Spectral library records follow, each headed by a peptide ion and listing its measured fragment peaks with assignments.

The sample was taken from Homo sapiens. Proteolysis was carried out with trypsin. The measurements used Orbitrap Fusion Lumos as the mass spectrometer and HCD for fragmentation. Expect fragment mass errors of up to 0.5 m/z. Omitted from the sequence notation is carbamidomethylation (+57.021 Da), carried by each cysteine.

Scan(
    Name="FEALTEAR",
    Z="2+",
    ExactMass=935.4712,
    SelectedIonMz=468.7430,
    mz_array=np.array([102.17, 110.15, 120.10, 121.09, 129.11, 130.11, 136.11, 138.12, 143.18, 146.98, 157.15, 171.12, 175.18, 185.21, 186.11, 187.13, 201.12, 212.18, 215.17, 223.17, 229.21, 231.19, 246.15, 247.16, 249.11, 250.06, 251.16, 277.11, 278.08, 321.95, 330.19, 332.16, 338.12, 348.16, 349.22, 356.15, 364.14, 375.14, 382.16, 397.22, 400.29, 412.33, 424.18, 429.12, 441.23, 451.21, 459.28, 462.27, 476.20, 477.13, 561.22, 589.30, 590.35, 642.31, 643.25, 653.40, 660.31, 661.29, 662.30, 686.40, 724.36, 771.28, 789.39, 790.37]),
    intensity_array=np.array([44, 239, 726, 53, 58, 30, 61, 28, 36, 36, 41, 29, 103, 41, 82, 41, 28, 32, 30, 456, 30, 36, 183, 29, 623, 94, 286, 403, 67, 37, 26, 35, 39, 179, 42, 26, 164, 73, 70, 34, 29, 30, 33, 27, 65, 218, 34, 52, 287, 76, 30, 254, 90, 34, 32, 29, 999, 392, 26, 27, 32, 59, 184, 93]),
    annotation=["", "", "", "", "", "", "", "", "", "", "y1-H2O+", "", "y1+", "", "", "", "", "", "", "", "y2-NH3+", "", "y2+", "", "a2+", "", "", "b2+", "", "", "b3-H2O+", "", "", "b3+", "", "", "", "y3+", "", "", "", "", "", "", "", "", "y4-NH3+", "", "y4+", "y4+ isotope", "", "y5+", "y5+ isotope", "y6-H2O+", "", "", "y6+", "y6+ isotope", "", "", "", "", "y7+", "y7+ isotope"]
)
Confidence: 0.99

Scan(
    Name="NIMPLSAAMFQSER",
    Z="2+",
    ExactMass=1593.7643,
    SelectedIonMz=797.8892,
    mz_array=np.array([136.09, 147.09, 155.12, 159.04, 175.07, 183.14, 185.06, 187.04, 199.07, 200.06, 201.08, 211.15, 216.12, 217.14, 226.10, 227.12, 228.18, 229.19, 230.08, 244.15, 245.10, 260.13, 261.11, 342.19, 351.12, 352.11, 359.15, 360.15, 369.19, 370.24, 388.18, 391.20, 440.28, 444.41, 520.18, 527.99, 538.32, 618.62, 619.28, 666.29, 675.35, 684.45, 685.48, 715.45, 762.32, 775.31, 776.49, 780.46, 868.35, 869.37, 888.55, 939.34, 940.36, 951.54, 952.48, 953.44, 982.12, 1026.43, 1027.47, 1139.51, 1236.57, 1237.53, 1367.67, 1368.62]),
    intensity_array=np.array([58, 46, 38, 68, 77, 128, 40, 39, 52, 497, 87, 62, 75, 42, 44, 39, 407, 72, 39, 107, 49, 60, 56, 57, 45, 39, 130, 41, 181, 61, 39, 67, 56, 48, 50, 43, 41, 59, 40, 83, 42, 117, 46, 38, 43, 38, 40, 45, 110, 60, 60, 97, 43, 104, 77, 44, 39, 286, 92, 119, 999, 453, 182, 104]),
    annotation=["", "", "", "", "y1+", "", "", "", "", "a2+", "", "b2-NH3+", "", "", "", "", "b2+", "", "", "", "", "", "", "b3-NH3+", "", "", "b3+", "b3+ isotope", "", "", "", "y3+", "", "", "", "", "", "", "", "y5+", "", "y12++", "", "", "", "", "", "b8-H2O+", "y7+", "y7+ isotope", "", "y8+", "y8+ isotope", "", "", "", "", "y9+", "y9+ isotope", "y10+", "y11+", "y11+ isotope", "y12+", "y12+ isotope"]
)
Confidence: 0.99

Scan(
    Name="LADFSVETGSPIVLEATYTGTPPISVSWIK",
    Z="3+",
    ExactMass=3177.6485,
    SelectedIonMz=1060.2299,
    mz_array=np.array([183.11, 185.13, 243.08, 260.03, 284.14, 300.20, 310.22, 369.20, 395.12, 419.20, 421.17, 447.19, 468.22, 494.28, 513.70, 514.59, 533.33, 534.32, 552.38, 553.25, 567.32, 581.30, 605.38, 615.34, 633.31, 658.66, 659.32, 706.41, 719.32, 720.23, 780.44, 863.48, 880.48, 881.51, 926.43, 929.51, 952.44, 989.53, 990.49, 1007.42, 1008.48, 1026.56, 1027.56, 1028.54, 1029.58, 1052.09, 1127.62, 1128.62, 1166.60, 1184.66, 1185.68, 1186.63, 1217.53, 1218.62, 1267.73, 1285.69, 1286.68, 1287.65, 1316.62, 1430.70, 1431.72, 1449.73, 1532.74, 1550.85]),
    intensity_array=np.array([100, 106, 124, 114, 120, 253, 103, 103, 151, 114, 91, 106, 92, 100, 213, 167, 281, 172, 135, 114, 136, 112, 99, 103, 142, 116, 102, 99, 135, 102, 110, 111, 100, 97, 95, 127, 102, 158, 99, 184, 164, 999, 921, 307, 105, 109, 253, 214, 113, 448, 411, 177, 209, 141, 143, 429, 377, 170, 115, 117, 101, 133, 91, 133]),
    annotation=["", "b2+", "", "y2+", "", "b3+", "", "", "", "a4+", "", "b4+", "", "", "", "", "y4+", "", "", "", "", "", "", "b6-H2O+ or y5-NH3+", "b6+", "", "", "", "y6+", "", "", "b8+", "", "", "", "y8+", "", "", "", "b10+", "", "y9+", "", "", "", "", "y10+", "y10+ isotope", "y11-H2O+", "y11+", "y11+ isotope", "", "b12+", "b12+ isotope", "y12-H2O+", "y12+", "y12+ isotope", "", "b13+", "", "", "", "y14-NH3+", ""]
)
Confidence: 0.90